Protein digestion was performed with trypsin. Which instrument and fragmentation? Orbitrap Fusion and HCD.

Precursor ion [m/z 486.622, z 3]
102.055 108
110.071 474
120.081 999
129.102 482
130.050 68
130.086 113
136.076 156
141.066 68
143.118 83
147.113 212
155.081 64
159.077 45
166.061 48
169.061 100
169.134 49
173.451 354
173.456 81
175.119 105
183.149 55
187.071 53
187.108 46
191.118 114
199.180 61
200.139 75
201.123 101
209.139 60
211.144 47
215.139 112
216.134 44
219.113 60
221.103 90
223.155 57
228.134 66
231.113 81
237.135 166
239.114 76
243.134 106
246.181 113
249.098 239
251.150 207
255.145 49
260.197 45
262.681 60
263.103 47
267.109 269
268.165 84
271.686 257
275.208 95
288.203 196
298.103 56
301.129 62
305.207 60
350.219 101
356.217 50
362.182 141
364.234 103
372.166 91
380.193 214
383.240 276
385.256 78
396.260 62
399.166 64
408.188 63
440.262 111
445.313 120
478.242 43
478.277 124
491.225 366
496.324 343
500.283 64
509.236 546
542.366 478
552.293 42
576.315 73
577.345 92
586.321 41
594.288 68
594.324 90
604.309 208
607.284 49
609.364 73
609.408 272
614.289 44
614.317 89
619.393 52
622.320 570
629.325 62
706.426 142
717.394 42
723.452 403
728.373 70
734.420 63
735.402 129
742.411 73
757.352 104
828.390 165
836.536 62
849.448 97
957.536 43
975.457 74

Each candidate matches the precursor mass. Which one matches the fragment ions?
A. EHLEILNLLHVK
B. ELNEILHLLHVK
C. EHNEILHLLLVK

EHLEILNLLHVK, listed as A. The b and y ion matches total 14 for A, 8 for B and 3 for C.

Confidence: firm, 99%
Peak identities: 102.055 (a(1)) | 110.071 (H immonium) | 129.102 (y(1)-H2O) | 130.086 (y(1)-NH3) | 147.113 (y(1)) | 200.139 (int(LN-CO)) | 209.139 (int(HV-CO)) | 215.139 (int(LE-CO)) | 223.155 (int(HL-CO)) | 228.134 (int(LN)) | 237.135 (int(HV)) | 239.114 (a(2)) | 243.134 (int(LE)) | 246.181 (y(2)) | 249.098 (b(2)-H2O) | 251.150 (int(HL)) | 267.109 (b(2)) | 305.207 (y(5)++) | 350.219 (int(LHV)) | 356.217 (int(LEI)) | 362.182 (b(3)-H2O) | 364.234 (int(LLH)) | 380.193 (b(3)) | 383.240 (y(3)) | 478.277 (int(NLLH)) | 491.225 (b(4)-H2O) | 496.324 (y(4)) | 509.236 (b(4)) | 594.324 (a(5)) | 604.309 (b(5)-H2O) | 609.408 (y(5)) | 622.320 (b(5)) | 706.426 (y(6)-NH3) | 717.394 (b(6)-H2O) | 723.452 (y(6)) | 735.402 (b(6)) | 836.536 (y(7)) | 849.448 (b(7))